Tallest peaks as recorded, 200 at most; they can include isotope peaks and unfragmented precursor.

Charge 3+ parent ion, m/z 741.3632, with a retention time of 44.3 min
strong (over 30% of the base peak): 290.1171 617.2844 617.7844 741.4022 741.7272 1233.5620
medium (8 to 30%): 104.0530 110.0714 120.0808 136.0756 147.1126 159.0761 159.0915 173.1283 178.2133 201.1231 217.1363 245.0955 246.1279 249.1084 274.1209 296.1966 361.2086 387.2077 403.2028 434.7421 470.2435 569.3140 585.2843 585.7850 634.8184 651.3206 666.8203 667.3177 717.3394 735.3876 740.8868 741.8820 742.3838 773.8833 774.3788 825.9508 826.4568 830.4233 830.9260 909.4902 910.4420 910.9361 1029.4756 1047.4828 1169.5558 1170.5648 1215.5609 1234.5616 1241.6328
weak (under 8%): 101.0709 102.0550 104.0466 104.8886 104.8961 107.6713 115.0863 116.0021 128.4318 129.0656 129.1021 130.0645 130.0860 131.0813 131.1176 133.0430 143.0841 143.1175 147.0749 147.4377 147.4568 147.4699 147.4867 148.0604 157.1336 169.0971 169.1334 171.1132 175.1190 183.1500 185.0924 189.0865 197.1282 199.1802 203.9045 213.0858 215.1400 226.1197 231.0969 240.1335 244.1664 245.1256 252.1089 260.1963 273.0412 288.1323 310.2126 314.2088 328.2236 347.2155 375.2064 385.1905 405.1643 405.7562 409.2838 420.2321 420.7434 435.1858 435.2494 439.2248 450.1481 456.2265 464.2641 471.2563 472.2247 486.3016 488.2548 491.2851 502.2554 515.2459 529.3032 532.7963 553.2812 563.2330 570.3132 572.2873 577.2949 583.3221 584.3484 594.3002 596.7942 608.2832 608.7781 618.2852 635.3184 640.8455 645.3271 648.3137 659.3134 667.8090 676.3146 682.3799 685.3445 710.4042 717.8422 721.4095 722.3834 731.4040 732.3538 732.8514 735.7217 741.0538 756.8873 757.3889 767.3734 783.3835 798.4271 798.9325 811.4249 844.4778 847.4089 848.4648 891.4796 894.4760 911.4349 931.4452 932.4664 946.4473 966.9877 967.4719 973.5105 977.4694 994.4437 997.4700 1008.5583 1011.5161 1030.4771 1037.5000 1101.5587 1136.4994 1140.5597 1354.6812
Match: SAMLC[+57.0215]ILTVPAAM[+15.9949]TSHDLM[+15.9949]K - near certain
Modifications: carbamidomethylation on C5, oxidation on M13 and oxidation on M19
Molecular formula: C93H160N24O30S4
Monoisotopic mass: 2221.0615 Da
Precursor mass error: +2.8 ppm
Intensity explained: 55%
Measured neutral mass: 2221.068 Da
Explained peaks: 147.1126 (y1) | 659.3134 (y5) | 847.4089 (y7) | 994.4437 (y8) | 1136.4994 (y10) | 1233.5620 (y11) | 617.2844 (y11++) | 666.8203 (y12++) | 717.3394 (y13++) | 773.8833 (y14++) | 830.4233 (y15++) | 910.4420 (y16++) | 966.9877 (y17++) | 159.0761 (b2) | 290.1171 (b3) | 403.2028 (b4) | 563.2330 (b5) | 676.3146 (b6) | 129.1021 (y1-H2O) | 130.0860 (y1-NH3) | 1169.5558 (y11-CH4SO) | 1215.5609 (y11-H2O) | 585.2843 (y11-CH4SO++) | 608.2832 (y11-H2O++) | 608.7781 (y11-NH3++) | 634.8184 (y12-CH4SO++) | 685.3445 (y13-CH4SO++) | 741.8820 (y14-CH4SO++) | 798.4271 (y15-CH4SO++) | 385.1905 (b4-H2O) | 1029.4756 (b19-H2O++) | 131.0813 (a2) | 375.2064 (a4) | 648.3137 (a6) | 115.0863 (internal AA-CO) | 143.0841 (internal AA) | 169.0971 (internal PA) | 169.1334 (internal VP-CO) | 173.1283 (internal TV-CO) | 189.0865 (internal TS) | 197.1282 (internal VP) | 201.1231 (internal TV) | 215.1400 (internal LT) | 240.1335 (internal PAA) | 246.1279 (internal LC[+57.0215]-CO) | 274.1209 (internal LC[+57.0215]) | 296.1966 (internal LTV-H2O) | 310.2126 (internal ILT-H2O) | 314.2088 (internal LTV) | 328.2236 (internal ILT) | 387.2077 (internal LC[+57.0215]I) | 405.1643 (internal MLC[+57.0215]) | 488.2548 (internal C[+57.0215]ILT) | 104.0530 (Imm-M) | 110.0714 (Imm-H) | 133.0430 (Imm-C(cam)) | 585.7850 (y11-CH4SO++ 13C) | 617.7844 (y11++ 13C) | 618.2852 (y11++ 13C2) | 635.3184 (y12-CH4SO++ 13C) | 667.3177 (y12++ 13C) | 667.8090 (y12++ 13C2) | 717.8422 (y13++ 13C) | 742.3838 (y14-CH4SO++ 13C) | 774.3788 (y14++ 13C) | 798.9325 (y15-CH4SO++ 13C) | 830.9260 (y15++ 13C) | 910.9361 (y16++ 13C) | 911.4349 (y16++ 13C2) | 1170.5648 (y11-CH4SO 13C) | 1234.5616 (y11 13C)

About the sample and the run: Sample details: run type: standard; material: synthetic tryptic peptide pool. Fragmentation by HCD; spectra measured on Orbitrap Fusion ETD. Source: synthetic peptides.